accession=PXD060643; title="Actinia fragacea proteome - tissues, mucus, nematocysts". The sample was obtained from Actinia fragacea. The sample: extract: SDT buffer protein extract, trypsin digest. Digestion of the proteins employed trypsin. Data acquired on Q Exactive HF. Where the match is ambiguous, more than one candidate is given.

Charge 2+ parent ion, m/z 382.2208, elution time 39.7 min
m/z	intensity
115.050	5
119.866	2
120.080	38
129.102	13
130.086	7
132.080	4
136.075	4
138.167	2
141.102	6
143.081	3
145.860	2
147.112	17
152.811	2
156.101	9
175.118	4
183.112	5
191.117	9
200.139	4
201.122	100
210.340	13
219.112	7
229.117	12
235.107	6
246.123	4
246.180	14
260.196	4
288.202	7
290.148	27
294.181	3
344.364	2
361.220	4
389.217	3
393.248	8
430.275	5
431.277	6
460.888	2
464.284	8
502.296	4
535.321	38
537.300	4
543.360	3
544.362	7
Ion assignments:
| m/z | ion |
|---|---|
| 147.112 | y1 +K |
| 246.180 | y2 +V |
| 393.248 | y3 +F |
| 464.284 | y4 +A |
| 535.321 | y5 +A |
| 229.117 | b2 +DI |
| 129.102 | y1-H2O |
| 130.086 | y1-NH3 |
| 201.122 | a2 |
| 143.081 | internal AA |
| 191.117 | internal AF-CO |
| 219.112 | internal AF |
| 290.148 | internal AAF |
| 389.217 | internal AAFV |
| 120.080 | immonium F |
Candidate peptides:
1. DIAAFVK [0.98]
Calculated monoisotopic mass: 762.4276 Da
Mass error: -0.7 ppm
Matched intensity: 71%
Backbone bonds with an ion: 5 of 6
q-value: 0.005
Protein: Dynein light chain (LOC116287878, A0A6P8H226)
Residues whose order the peaks leave open: D1-I2